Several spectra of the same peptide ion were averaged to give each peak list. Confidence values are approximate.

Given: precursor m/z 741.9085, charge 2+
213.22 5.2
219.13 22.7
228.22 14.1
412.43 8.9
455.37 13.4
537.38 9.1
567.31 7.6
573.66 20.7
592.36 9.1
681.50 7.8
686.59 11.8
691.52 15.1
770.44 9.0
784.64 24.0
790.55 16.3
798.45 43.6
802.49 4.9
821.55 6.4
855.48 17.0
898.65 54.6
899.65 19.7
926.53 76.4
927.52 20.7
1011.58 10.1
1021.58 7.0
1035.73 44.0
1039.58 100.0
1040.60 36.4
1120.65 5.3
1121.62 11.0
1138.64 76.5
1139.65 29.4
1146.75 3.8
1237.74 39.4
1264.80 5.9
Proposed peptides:
  SMTQHNVGALVVVK, very strong
Share of listed intensity explained: 85% | Bonds covered: 10 of 13 | Stretches of unproven order: S1-M2, T3-Q4, V13-K14
Peak labels: 219.13: b2 | 228.22: y2-H2O | 567.31: b5-H2O | 681.50: b6-H2O | 770.44: a7 | 784.64: y8 | 798.45: b7 | 855.48: b8 | 898.65: y9 | 899.65: y9 isotope | 926.53: b9 | 927.52: b9 isotope | 1011.58: a10 | 1021.58: b10-H2O | 1035.73: y10 | 1039.58: b10 | 1040.60: b10 isotope | 1120.65: b11-H2O | 1121.62: b11-NH3 | 1138.64: b11 | 1139.65: b11 isotope | 1146.75: y11-NH3 | 1237.74: b12 | 1264.80: y12

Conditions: This one is from Zea mays. Tandem mass spectra were obtained by HCD. Expect fragment mass errors of up to 0.5 m/z.